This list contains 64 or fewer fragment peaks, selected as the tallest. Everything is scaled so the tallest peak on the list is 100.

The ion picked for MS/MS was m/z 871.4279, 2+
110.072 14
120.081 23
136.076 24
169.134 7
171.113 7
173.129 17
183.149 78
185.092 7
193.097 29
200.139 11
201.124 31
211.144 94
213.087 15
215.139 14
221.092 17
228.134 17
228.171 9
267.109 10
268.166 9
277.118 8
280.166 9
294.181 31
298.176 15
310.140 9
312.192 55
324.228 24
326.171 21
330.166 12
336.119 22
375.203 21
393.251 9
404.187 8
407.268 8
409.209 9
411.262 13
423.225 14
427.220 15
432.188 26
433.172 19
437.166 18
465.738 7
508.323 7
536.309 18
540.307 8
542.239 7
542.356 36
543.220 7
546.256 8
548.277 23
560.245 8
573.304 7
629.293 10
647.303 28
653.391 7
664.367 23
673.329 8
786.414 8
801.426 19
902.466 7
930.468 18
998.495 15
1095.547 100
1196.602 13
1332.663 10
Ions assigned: y3 +HEF = 432.188, y4 +Q = 560.245, y5 +L = 673.329, y6 +L = 786.414, y8 +PD = 998.495, y9 +P = 1095.547, y9++ = 548.277, y10 +T = 1196.602, b2 +GY = 221.092, b3 +D = 336.119, b4 +P = 433.172, b5 +L = 546.256, b6 +T = 647.303, y2-H2O = 277.118, y4-H2O = 542.239, y4-NH3 = 543.220, b6-H2O = 629.293, a2 = 193.097, int(PLT-H2O) = 294.181, int(PPD) = 310.140, int(PLT) = 312.192, int(DPL) = 326.171, int(PPDL) = 423.225, int(DPLT) = 427.220, int(PPDLL) = 536.309, int(PPDLLQ) = 664.367, imm. H = 110.072, imm. F = 120.081, imm. Y = 136.076
Peptide call: GYDPLTPPDLLQHEF
Estimated probability: 99%
Molecular formula: C81H116N18O25
Monoisotopic mass: 1740.8359 Da
Matched intensity: 50%
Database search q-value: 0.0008
From protein: Phospho-2-dehydro-3-deoxyheptonate aldolase, phenylalanine-inhibited (ARO3, P14843)
Position in protein: 21-35
Taxon: Saccharomyces cerevisiae
Specificity: one end was not made by the enzyme

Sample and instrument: The biological material was derived from Saccharomyces cerevisiae. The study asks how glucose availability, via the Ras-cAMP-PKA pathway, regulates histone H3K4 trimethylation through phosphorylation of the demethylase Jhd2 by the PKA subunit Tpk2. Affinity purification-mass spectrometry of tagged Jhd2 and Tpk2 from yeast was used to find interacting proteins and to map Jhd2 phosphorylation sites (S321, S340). Recorded for this sample: material: affinity-purified protein complexes from cell lysate; medium: YPD rich medium; time: grown to OD600 1.0; extract: anti-FLAG or IgG bead affinity purification, on-bead trypsin digest. Digest: trypsin. These are HCD spectra acquired on Q Exactive HF.